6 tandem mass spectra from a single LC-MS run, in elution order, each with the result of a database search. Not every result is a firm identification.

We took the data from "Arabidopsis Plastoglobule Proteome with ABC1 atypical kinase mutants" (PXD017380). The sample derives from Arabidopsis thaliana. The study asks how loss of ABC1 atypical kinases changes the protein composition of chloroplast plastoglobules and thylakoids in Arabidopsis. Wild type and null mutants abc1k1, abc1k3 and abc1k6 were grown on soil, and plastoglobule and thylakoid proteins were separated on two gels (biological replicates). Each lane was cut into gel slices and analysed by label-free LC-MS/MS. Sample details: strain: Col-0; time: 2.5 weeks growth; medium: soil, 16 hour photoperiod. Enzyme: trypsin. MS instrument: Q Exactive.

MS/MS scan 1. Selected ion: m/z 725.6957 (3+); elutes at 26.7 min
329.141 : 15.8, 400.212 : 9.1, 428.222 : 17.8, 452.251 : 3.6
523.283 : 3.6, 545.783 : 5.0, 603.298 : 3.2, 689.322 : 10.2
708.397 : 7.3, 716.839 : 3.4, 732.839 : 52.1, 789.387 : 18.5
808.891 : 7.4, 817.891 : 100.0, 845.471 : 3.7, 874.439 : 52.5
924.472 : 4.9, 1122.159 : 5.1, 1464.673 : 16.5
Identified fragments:
- 817.891: y16(2+)
- 874.439: y17(2+)
- 732.839: y14(2+)
- 789.387: y15(2+)
- 428.222: b5
- 1464.673: y14
- 329.141: b4
- 689.322: y13(2+)
- 808.891: y16-H2O(2+)
- 708.397: y6
- 545.783: y10(2+)
- 845.471: y7
- 452.251: y4
- 523.283: y5
- 603.298: y11(2+)
Candidate peptides:
1) AGAEVIGISGDDSASHK[+57.0215]AFASK [0.65]
2) AGAEVIGISGDDSASH[+57.0215]KAFASK [0.10]
3) other [0.25]
Precursor neutral mass: 2174.065 Da

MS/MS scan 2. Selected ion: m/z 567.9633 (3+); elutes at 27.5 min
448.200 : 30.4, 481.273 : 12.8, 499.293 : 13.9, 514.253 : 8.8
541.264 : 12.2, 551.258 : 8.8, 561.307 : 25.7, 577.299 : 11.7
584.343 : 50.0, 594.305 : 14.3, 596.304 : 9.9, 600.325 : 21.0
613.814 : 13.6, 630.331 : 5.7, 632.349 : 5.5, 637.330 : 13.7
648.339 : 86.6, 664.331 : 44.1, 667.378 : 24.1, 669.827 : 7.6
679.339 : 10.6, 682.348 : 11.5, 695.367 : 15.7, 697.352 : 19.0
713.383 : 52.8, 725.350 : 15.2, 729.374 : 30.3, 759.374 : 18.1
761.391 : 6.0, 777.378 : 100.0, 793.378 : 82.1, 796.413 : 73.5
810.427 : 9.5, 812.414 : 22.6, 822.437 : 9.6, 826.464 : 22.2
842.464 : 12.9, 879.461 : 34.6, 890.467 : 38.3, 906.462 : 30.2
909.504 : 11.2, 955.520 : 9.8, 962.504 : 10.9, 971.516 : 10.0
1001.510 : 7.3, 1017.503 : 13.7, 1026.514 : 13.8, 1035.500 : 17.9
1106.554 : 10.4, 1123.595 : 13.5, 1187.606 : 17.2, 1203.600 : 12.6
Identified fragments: no assignments
Candidate peptides: no peptide assigned
Precursor neutral mass: 1700.868 Da

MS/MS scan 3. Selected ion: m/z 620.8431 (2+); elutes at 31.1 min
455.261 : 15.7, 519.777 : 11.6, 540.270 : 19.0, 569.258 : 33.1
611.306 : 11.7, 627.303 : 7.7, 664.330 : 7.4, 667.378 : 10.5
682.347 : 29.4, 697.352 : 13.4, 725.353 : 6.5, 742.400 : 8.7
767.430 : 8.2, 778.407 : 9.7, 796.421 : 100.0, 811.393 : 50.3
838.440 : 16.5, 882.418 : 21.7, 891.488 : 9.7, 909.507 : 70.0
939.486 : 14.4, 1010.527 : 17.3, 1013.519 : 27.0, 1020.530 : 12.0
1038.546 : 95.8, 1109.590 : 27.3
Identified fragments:
- 796.421: b8
- 1038.546: b10
- 909.507: b9
- 569.258: PSSPAE internal
- 1109.590: b11
- 1013.519: y10
- 540.270: PAELE internal
- 455.261: b9(2+)
- 1020.530: b10-H2O
- 611.306: PAELEA internal
- 519.777: b10(2+)
- 667.378: b7
- 891.488: b9-H2O
- 778.407: b8-H2O
- 742.400: y7
Candidate peptides:
1) VKPSSPAELEAL [0.99]
Modifications: none
Monoisotopic mass: 1239.6711 Da
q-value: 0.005
Precursor neutral mass: 1239.672 Da

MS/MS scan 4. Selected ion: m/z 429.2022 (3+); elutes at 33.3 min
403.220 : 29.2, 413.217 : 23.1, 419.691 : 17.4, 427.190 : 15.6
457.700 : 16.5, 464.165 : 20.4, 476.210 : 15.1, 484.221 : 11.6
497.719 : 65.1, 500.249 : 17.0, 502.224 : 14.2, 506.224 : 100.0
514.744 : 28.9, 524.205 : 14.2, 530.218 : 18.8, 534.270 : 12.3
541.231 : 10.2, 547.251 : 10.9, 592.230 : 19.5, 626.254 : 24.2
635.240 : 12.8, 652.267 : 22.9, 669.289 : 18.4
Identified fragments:
- 506.224: y8-NH3(2+)
- 514.744: y8(2+)
- 652.267: y5-NH3
- 669.289: y5
- 457.700: y7-NH3(2+)
- 427.190: y3
- 524.205: y4-NH3
- 541.231: y4
Candidate peptides:
1) AWPYVQNDLR with an aluminium ion in place of three protons (+23.958 Da); the site is not settled [0.40]
2) other [0.60]
Precursor neutral mass: 1284.585 Da

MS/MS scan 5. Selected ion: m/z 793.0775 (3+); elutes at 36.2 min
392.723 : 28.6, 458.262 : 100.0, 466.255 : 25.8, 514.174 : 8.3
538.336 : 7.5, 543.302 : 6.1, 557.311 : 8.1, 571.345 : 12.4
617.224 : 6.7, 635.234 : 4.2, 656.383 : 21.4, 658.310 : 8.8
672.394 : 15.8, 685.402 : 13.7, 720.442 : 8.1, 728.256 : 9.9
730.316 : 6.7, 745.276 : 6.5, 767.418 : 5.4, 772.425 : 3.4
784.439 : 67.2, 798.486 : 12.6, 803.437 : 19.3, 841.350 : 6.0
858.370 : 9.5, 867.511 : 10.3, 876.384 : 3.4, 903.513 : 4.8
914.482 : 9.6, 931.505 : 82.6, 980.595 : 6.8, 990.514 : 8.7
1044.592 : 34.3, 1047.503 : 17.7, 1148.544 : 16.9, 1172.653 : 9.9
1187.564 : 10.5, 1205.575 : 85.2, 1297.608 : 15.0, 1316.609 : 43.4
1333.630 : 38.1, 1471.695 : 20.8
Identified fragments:
- 458.262: y4
- 1205.575: y11
- 931.505: b8
- 784.439: b7
- 1316.609: y12-NH3
- 1333.630: y12
- 1044.592: b9
- 392.723: b7(2+)
- 466.255: b8(2+)
- 656.383: b6
- 803.437: y7
- 1047.503: y9
- 1148.544: y10
- 672.394: y6
- 571.345: y5
- 1187.564: y11-H2O
- 867.511: b8-CH4SO
- 1172.653: b10
- 914.482: b8-NH3
- 658.310: y12-H2O(2+)
- 557.311: PALQF internal
- 720.442: b7-CH4SO
- 980.595: b9-CH4SO
- 543.302: b5
- 767.418: b7-NH3
- 903.513: a8
Candidate peptides:
1) M[+15.9949]VKPALQFIQGTDEMTIPDVK [0.75]
2) MVKP[+15.9949]ALQFIQGTDEMTIPDVK [0.20]
Precursor neutral mass: 2376.211 Da

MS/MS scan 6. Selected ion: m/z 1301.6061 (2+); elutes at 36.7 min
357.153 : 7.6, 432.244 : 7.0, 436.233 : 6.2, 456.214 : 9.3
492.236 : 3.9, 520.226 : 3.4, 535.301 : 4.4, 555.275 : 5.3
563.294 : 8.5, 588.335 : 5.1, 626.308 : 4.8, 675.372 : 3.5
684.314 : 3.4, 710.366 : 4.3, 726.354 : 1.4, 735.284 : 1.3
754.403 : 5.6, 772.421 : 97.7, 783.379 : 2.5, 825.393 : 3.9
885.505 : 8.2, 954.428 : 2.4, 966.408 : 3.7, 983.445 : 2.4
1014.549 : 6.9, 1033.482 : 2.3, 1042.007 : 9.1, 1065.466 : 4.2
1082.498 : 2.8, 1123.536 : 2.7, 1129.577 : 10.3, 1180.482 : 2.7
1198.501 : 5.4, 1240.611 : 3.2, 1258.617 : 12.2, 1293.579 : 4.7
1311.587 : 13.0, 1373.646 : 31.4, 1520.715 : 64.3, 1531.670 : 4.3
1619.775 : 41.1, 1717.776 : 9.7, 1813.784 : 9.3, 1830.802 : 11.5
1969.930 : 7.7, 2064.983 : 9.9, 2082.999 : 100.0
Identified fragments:
- 2082.999: y19
- 772.421: y8
- 1520.715: y14
- 1619.775: y15
- 1373.646: y13
- 1258.617: y12
- 1830.802: b16
- 1129.577: y11
- 2064.983: y19-H2O
- 1813.784: b16-NH3
- 1042.007: y19(2+)
- 563.294: P[+15.9949]HNVV internal
- 885.505: y9
- 357.153: b4
- 432.244: y4
- 1014.549: y10
- 754.403: y8-H2O
- 555.275: PSGVDV internal
- 588.335: y6
- 710.366: P[+15.9949]HNVVF internal
- 966.408: b9-NH3
- 675.372: y7
- 1240.611: y12-H2O
- 1082.498: b10
- 1123.536: y20(2+)
- 1033.482: y19-NH3(2+)
Candidate peptides:
1) NNAGYP[+15.9949]HNVVFDEDEIPSGVDVAK [0.45]
2) NNAGYPH[+15.9949]NVVFDEDEIPSGVDVAK [0.25]
3) other [0.30]
Precursor neutral mass: 2601.198 Da